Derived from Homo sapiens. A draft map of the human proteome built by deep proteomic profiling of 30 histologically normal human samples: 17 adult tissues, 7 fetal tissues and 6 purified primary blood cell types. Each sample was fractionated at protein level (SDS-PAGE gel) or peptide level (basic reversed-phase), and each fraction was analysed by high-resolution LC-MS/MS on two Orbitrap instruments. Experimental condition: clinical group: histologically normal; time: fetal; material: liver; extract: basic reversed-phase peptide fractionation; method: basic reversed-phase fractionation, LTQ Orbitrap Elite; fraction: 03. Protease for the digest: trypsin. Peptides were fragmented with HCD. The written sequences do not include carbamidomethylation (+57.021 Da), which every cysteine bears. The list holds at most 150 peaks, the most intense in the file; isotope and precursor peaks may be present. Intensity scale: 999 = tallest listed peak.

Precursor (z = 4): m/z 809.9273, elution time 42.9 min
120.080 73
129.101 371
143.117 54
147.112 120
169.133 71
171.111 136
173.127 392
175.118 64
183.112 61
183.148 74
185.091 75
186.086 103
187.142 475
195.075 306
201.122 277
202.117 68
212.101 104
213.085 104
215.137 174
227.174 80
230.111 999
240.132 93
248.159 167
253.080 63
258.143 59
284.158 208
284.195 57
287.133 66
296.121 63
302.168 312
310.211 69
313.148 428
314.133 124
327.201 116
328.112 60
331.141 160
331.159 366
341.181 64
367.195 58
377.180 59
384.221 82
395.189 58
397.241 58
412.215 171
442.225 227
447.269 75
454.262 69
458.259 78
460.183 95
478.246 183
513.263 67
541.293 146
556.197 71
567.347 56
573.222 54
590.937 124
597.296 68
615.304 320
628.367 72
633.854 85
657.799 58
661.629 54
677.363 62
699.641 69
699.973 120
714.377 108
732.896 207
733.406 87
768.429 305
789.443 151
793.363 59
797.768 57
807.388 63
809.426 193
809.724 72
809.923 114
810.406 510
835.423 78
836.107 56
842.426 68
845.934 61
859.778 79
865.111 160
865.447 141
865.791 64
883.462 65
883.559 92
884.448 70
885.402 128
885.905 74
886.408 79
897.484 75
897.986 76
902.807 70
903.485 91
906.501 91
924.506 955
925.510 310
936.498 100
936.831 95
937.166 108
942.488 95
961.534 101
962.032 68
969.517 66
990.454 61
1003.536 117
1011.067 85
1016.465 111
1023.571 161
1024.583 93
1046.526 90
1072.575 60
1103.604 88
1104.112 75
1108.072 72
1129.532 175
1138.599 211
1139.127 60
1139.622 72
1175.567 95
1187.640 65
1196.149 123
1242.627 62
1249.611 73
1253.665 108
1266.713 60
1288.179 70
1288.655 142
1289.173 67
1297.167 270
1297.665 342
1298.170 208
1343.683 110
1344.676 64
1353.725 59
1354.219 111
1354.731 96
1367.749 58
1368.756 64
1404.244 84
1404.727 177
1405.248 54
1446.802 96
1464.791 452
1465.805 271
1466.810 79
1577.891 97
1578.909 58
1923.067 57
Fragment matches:
ion	m/z
y(1)+	147.112
y(2)+	248.159
y(4)+	478.246
y(5)+	615.304
y(6)+	714.377
y(8)+	924.506
y(9)+	1023.571
y(10)+	1138.599
y(11)+	1266.713
y(11)++	633.854
y(12)+	1367.749
y(13)+	1464.791
y(13)++	732.896
y(14)+	1577.891
y(14)++	789.443
y(16)++	897.484
y(17)++	961.534
y(18)++	1011.067
y(20)++	1103.604
y(21)++	1139.127
y(22)++	1196.149
y(22)+++	797.768
y(23)++	1253.665
y(23)+++	836.107
y(24)++	1297.167
y(24)+++	865.111
y(25)++	1353.725
y(25)+++	902.807
y(26)++	1404.244
y(26)+++	936.498
y(27)+++	969.517
b(2)+	230.111
b(3)+	331.159
y(1)-H2O+	129.101
y(5)-H2O+	597.296
y(8)-H2O+	906.501
y(13)-H2O+	1446.802
y(22)-NH3++	1187.640
y(24)-H2O++	1288.179
y(24)-NH3++	1288.655
b(2)-H2O+	212.101
b(2)-NH3+	213.085
b(3)-H2O+	313.148
b(3)-NH3+	314.133
b(4)-H2O+	412.215
b(5)-H2O+	513.263
a(2)+	202.117
precursor++++	809.923
int AV-CO	143.117
int AV	171.111
int TV-CO	173.127
int TV-H2O	183.112
int NA	186.086
int TI-CO	187.142
int TV	201.122
int TI	215.137
int TVT-H2O	284.158
int TVT	302.168
int VPI	310.211
int PTK	327.201
int PTKD	442.225
int PIVH	447.269
int KSEI	458.259
int PTKDV	541.293
y(24)+++ isotope	865.447
y(16)++ isotope	897.986
y(8)+ isotope	925.510
y(26)+++ isotope	936.831
y(26)+++ 2nd isotope	937.166
y(17)++ isotope	962.032
y(9)+ isotope	1024.583
y(20)++ isotope	1104.112
y(21)++ isotope	1139.622
y(24)++ isotope	1297.665
y(24)++ 2nd isotope	1298.170
y(25)++ isotope	1354.219
y(25)++ 2nd isotope	1354.731
y(12)+ isotope	1368.756
y(13)+ isotope	1465.805
y(13)+ 2nd isotope	1466.810
Top hit: TQTVTISDNANAVKSEIPTKDVPIVHTETK (confidence 99%)
Modifications: none; Theoretical neutral mass: 3235.6936 Da; Bonds covered: 24 of 29; Species: Homo sapiens; Precursor neutral mass: 3235.680 Da